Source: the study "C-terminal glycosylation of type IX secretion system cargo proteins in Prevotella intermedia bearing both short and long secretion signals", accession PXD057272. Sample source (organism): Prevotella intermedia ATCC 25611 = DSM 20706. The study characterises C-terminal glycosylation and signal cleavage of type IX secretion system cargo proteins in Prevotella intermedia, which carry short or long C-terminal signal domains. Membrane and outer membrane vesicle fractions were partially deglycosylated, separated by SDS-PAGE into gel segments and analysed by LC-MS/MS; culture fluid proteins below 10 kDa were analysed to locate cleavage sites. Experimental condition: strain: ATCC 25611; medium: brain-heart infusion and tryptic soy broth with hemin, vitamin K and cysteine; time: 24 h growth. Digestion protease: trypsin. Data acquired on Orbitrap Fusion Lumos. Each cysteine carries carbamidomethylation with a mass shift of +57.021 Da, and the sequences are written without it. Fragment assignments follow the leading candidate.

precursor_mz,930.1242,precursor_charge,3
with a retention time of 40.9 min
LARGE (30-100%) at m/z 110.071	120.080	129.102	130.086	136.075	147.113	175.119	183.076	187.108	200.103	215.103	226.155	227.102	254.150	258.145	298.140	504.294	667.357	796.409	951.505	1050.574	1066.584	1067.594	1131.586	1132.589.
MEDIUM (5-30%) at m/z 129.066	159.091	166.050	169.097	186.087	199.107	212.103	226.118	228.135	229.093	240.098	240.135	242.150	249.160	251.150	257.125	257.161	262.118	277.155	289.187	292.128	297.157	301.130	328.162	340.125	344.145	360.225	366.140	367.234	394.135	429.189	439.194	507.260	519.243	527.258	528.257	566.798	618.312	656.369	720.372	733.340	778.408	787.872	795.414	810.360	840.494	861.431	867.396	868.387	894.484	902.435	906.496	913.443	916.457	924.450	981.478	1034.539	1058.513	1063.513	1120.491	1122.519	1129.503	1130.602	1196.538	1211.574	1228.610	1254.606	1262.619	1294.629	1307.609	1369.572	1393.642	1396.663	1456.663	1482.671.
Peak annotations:
| m/z | ion |
|---|---|
| 129.10 | y1-H2O |
| 136.08 | imm Y |
| 110.07 | imm H |
| 254.15 | b2 |
| 147.11 | y1 |
| 226.16 | a2 |
| 120.08 | imm F |
| 951.51 | b8 |
| 667.36 | b5 |
| 258.15 | y2-NH3 |
| 130.09 | y1-NH3 |
| 504.29 | b4 |
| 1050.57 | b9 |
| 894.48 | b7 |
| 344.15 | int. VDE |
| 733.34 | y6 |
| 1228.61 | y11-CH4SO |
| 795.41 | b6 |
| 367.23 | b3 |
| 519.24 | y4 |
| 257.16 | y2-H2O |
| 1058.51 | y9-CH4SO |
| 1122.52 | y9 |
| 618.31 | y5 |
| 528.26 | int. HYQV |
| 1211.57 | y21^2 |
| 924.45 | precursor-NH3^3 |
| 861.43 | y7 |
| 429.19 | int. HYQ |
Best hit: [+26.0157]-NLLHYQVGVFNGQGINM[+15.9949]KDVDEQK
Confidence: 85%
Modifications: an acetaldehyde adduct on the N-terminus and oxidation on M17 | Precursor mass error: -5.1 ppm | Intensity explained: 40% | Bond coverage: 14 of 23 | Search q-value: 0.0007 | Measured neutral mass: 2787.351 Da | Residues the ladder does not order: N1-L2, F10-I15, N16-M17, D21-Q23